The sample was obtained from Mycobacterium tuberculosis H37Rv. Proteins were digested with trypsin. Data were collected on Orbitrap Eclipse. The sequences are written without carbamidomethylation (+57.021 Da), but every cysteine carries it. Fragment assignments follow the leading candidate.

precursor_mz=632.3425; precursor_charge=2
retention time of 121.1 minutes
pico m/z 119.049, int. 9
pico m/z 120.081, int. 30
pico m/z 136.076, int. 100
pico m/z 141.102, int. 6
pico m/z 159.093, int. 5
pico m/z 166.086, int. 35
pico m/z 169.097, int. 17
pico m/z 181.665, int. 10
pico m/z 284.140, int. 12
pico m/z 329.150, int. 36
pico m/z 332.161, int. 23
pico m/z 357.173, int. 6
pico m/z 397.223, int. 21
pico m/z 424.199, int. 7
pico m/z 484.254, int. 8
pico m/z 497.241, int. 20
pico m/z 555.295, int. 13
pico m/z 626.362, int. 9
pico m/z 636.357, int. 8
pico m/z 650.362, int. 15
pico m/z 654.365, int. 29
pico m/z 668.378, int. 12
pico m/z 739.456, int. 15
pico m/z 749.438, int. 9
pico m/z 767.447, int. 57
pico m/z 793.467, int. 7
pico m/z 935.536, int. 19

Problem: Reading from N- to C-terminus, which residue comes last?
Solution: F, phenylalanine.

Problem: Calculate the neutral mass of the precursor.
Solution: 1262.670 Da, obtained as 2 × (m/z − 1.00728).

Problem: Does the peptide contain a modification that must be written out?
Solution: No, there is none to report.

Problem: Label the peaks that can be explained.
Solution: 136.076 = imm Y | 767.447 = b7 | 329.150 = y2 | 166.086 = y1 | 120.081 = imm F | 654.365 = internal PWLSAV | 332.161 = internal PAY | 397.223 = b3 | 497.241 = y4 | 935.536 = b9 | 169.097 = internal PA | 739.456 = a7 | 650.362 = b6-H2O | 555.295 = internal PWLSA | 284.140 = internal PW | 668.378 = b6 | 749.438 = b7-H2O | 484.254 = internal PWLS | 141.102 = internal PA-CO | 159.093 = imm W

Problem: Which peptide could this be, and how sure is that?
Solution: LPWLSAVPAYF 0.99